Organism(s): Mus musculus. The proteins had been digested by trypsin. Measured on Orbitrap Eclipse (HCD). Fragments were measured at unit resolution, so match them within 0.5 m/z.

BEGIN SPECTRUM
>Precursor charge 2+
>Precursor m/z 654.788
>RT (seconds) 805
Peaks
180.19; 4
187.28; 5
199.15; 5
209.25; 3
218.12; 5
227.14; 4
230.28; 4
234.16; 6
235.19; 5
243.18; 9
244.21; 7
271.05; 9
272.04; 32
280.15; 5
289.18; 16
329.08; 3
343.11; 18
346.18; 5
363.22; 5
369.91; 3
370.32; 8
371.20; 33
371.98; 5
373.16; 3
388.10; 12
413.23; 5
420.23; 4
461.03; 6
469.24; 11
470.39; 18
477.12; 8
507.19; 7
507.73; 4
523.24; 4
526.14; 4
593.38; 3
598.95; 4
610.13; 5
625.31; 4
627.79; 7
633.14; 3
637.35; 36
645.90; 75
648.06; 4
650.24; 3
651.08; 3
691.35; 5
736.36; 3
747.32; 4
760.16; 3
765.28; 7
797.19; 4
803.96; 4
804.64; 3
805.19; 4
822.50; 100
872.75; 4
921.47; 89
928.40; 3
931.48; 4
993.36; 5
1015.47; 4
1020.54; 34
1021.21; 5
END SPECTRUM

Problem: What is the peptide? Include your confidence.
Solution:
#1 QC[Carbamidomethyl]VVGQC[Carbamidomethyl]GGSEK	near certain, 99%

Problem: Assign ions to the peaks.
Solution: {"363.22": "y3 +SEK", "420.23": "y4 +G", "637.35": "y6 +C[Carbamidomethyl]G", "765.28": "y7 +Q", "822.50": "y8 +G", "921.47": "y9 +V", "1020.54": "y10 +V", "289.18": "b2 +QC[Carbamidomethyl]", "388.10": "b3 +V", "346.18": "y3-NH3", "747.32": "y7-H2O", "271.05": "b2-H2O", "272.04": "b2-NH3", "370.32": "b3-H2O", "371.20": "b3-NH3", "469.24": "b4-H2O", "470.39": "b4-NH3", "928.40": "b9-H2O", "1015.47": "b10-H2O", "645.90": "parent-H2O^2"}

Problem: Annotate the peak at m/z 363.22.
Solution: m/z 363.22 represents y3, namely the last 3 residues (SEK), charge 1+.

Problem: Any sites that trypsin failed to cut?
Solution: The peptide contains none.